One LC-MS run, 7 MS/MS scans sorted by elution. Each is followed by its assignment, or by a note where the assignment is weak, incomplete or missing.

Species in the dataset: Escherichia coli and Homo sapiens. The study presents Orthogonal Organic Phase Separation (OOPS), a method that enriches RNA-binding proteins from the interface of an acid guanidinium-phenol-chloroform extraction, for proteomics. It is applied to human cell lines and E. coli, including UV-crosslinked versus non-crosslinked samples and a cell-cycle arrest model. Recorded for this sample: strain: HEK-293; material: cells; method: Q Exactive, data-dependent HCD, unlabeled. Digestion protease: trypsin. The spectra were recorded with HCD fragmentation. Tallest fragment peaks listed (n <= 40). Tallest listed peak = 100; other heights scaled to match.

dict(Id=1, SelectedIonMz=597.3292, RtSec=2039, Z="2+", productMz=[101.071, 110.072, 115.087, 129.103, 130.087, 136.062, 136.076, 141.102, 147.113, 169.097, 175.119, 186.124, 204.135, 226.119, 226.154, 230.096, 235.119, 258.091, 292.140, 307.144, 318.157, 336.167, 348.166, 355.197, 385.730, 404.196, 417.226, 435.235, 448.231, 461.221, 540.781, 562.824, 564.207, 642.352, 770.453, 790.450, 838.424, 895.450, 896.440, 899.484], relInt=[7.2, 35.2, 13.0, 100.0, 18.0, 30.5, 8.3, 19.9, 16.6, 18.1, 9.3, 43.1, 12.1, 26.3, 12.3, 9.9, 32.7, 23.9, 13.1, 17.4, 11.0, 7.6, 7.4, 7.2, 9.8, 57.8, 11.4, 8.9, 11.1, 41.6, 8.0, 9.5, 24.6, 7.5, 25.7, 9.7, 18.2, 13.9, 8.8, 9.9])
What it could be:
1. IGKPH[Carbamidomethyl]TVPC[Carbamidomethyl]K, 0.60
2. IGK[Carbamidomethyl]PHTVPC[Carbamidomethyl]K, 0.10
Positional isomers that this scan does not fully resolve.
Precursor neutral mass: 1192.644 Da
Fragment ions under the best match: 129.10: y1-H2O | 404.20: y3 | 110.07: imm(H) | 130.09: y1-NH3 | 307.14: y2 | 147.11: y1 | 895.45: y7 | 448.23: y7^2 | 790.45: b7 | 540.78: y9^2

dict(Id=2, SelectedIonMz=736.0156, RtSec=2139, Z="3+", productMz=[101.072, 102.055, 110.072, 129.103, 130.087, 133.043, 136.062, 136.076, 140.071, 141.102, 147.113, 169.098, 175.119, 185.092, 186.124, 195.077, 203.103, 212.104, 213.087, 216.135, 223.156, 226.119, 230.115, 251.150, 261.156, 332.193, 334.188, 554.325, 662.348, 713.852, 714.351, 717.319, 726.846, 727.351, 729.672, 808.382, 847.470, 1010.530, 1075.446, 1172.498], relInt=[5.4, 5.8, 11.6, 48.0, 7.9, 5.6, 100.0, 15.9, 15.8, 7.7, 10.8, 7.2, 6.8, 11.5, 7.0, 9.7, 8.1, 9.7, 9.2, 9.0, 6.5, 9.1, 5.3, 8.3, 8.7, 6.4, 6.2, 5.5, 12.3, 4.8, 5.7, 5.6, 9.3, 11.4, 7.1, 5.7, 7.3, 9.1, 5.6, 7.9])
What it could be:
1. ETGSSKYPNC[Carbamidomethyl]AYK[Carboxymethyl]TTQANK, 0.30
Precursor neutral mass: 2205.025 Da
Fragment ions: 129.10: y1-H2O | 136.08: imm(Y) | 662.35: y6 | 147.11: y1 | 213.09: b2-H2O | 261.16: y2 | 203.10: a2 | 130.09: y1-NH3 | 332.19: y3 | 102.06: a1 | 133.04: imm(C(cam)) | 101.07: imm(Q)

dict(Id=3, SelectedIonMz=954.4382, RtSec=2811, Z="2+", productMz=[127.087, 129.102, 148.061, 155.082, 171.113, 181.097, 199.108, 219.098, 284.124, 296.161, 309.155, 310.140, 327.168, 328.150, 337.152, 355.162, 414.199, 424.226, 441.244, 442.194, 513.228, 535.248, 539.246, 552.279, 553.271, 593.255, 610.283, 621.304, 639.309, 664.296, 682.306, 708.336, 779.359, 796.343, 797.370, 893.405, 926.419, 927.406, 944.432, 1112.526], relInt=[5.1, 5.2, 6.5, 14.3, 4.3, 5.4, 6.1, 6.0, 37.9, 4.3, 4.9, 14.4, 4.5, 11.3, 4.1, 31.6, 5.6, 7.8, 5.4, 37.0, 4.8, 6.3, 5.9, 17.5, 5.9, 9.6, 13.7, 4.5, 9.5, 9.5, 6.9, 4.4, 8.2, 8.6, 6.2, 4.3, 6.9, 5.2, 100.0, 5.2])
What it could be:
1. [Delta:H(2)C(2)]-AGEAPTENPAPPTQQSSAE, 0.85
Precursor mass error: +3.9 ppm
Bonds covered: 9 of 18
Protein: Y-box-binding protein 3 (YBX3, P16989)
Organism: Homo sapiens
Precursor neutral mass: 1906.862 Da
Fragment ions: 944.43: y9 | 284.12: b3 | 442.19: internal PTEN | 355.16: b4 | 552.28: internal PPTQQ | 310.14: internal PTE-H2O | 155.08: b2 | 610.28: internal PTENPA | 328.15: internal PTE | 639.31: internal PPTQQS | 664.30: b7-H2O | 796.34: b8 | 926.42: y9-H2O | 682.31: b7 | 148.06: y1 | 535.25: b6-H2O | 199.11: internal PT | 219.10: y2 | 539.25: internal PTENP | 181.10: internal PT-H2O | 1112.53: y11 | 927.41: y9-NH3 | 127.09: a2 | 327.17: a4 | 893.41: b9 | 171.11: internal PT-CO | 296.16: internal PPT | 337.15: b4-H2O

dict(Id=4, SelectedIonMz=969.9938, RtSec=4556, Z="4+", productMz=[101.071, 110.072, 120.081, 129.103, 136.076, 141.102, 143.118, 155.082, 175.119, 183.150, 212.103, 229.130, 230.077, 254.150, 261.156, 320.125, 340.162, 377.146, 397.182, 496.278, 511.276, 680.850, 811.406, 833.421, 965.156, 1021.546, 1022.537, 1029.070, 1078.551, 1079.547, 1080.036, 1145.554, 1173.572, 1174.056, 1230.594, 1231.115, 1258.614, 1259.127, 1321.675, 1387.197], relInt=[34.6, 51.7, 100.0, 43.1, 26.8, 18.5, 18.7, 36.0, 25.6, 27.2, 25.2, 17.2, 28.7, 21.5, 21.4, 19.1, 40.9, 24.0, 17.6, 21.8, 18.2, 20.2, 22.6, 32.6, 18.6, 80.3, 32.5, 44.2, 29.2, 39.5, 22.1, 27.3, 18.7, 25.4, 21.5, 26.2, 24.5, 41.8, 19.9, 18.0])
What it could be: not identified
Precursor neutral mass: 3875.946 Da

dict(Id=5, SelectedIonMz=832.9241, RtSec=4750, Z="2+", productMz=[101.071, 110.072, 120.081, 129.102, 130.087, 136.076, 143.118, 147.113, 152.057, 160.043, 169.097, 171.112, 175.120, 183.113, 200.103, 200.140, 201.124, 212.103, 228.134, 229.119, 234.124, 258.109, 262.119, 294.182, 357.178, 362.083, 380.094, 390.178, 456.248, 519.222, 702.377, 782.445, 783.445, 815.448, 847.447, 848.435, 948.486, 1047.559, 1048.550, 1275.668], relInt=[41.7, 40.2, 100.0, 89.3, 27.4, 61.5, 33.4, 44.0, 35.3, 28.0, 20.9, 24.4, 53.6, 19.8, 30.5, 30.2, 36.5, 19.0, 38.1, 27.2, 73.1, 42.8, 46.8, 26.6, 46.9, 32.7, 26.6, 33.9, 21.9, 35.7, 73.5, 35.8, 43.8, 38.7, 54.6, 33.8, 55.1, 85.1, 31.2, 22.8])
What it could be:
1. [Carbamidomethyl]-GFQEVVTPNIFNSR, 0.65
Precursor neutral mass: 1663.834 Da
Fragment ions: 120.08: imm(F) | 1047.56: y9 | 702.38: y12^2 | 234.12: a2 | 948.49: y8 | 847.45: y7 | 175.12: y1 | 357.18: internal QEV | 262.12: b2 | 101.07: imm(Q) | 519.22: b4 | 390.18: b3 | 1275.67: y11 | 456.25: internal QEVV

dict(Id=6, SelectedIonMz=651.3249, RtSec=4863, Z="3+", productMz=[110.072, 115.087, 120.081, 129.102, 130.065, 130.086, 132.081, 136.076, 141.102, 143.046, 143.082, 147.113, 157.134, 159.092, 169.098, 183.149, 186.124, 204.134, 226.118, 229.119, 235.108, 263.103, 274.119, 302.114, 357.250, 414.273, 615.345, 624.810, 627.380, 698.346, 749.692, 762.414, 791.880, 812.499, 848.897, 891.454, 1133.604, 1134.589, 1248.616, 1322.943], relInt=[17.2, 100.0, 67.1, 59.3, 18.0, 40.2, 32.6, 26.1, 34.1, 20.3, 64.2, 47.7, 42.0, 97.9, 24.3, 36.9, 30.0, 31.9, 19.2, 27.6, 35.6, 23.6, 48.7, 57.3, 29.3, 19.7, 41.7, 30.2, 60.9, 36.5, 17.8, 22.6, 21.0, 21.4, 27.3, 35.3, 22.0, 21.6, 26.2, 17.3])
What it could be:
1. AAIDWFDGK[Carbamidomethyl]EFSGNPIK, 0.70
Precursor neutral mass: 1950.953 Da
Fragment ions: 115.09: a2 | 159.09: imm(W) | 120.08: imm(F) | 143.08: b2 | 129.10: y1-H2O | 302.11: internal DW | 274.12: internal DW-CO | 147.11: y1 | 615.35: y6 | 130.09: y1-NH3 | 698.35: y12^2 | 235.11: internal FS | 891.45: y8 | 624.81: y11^2 | 357.25: y3 | 229.12: internal ID | 848.90: y14^2 | 1248.62: y11 | 263.10: internal FD | 762.41: y7 | 1133.60: y10

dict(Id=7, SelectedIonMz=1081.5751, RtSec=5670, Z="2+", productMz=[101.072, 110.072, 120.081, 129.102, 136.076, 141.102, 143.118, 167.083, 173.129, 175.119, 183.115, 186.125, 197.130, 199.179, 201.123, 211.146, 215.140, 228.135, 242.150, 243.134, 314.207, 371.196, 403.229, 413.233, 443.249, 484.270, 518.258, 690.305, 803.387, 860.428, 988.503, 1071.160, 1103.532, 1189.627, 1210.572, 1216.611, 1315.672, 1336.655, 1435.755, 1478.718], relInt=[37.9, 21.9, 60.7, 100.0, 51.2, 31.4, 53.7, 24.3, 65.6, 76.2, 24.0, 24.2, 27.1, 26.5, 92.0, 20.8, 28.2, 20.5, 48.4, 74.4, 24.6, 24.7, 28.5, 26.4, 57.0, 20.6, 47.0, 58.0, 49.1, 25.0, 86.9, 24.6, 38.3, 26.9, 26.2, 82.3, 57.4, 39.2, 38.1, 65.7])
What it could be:
1. TVLELQYVLDK[Carbamidomethyl]LGDDEVR, 0.75
Precursor neutral mass: 2161.136 Da
Fragment ions: 201.12: b2 | 988.50: y8 | 1216.61: y10 | 175.12: y1 | 243.13: internal LE | 173.13: a2 | 690.31: y6 | 1315.67: y11 | 443.25: b4 | 136.08: imm(Y) | 803.39: y7 | 242.15: internal LQ | 518.26: y4 | 1103.53: y9 | 101.07: imm(Q) | 403.23: y3 | 215.14: internal LE-CO | 314.21: b3 | 183.12: b2-H2O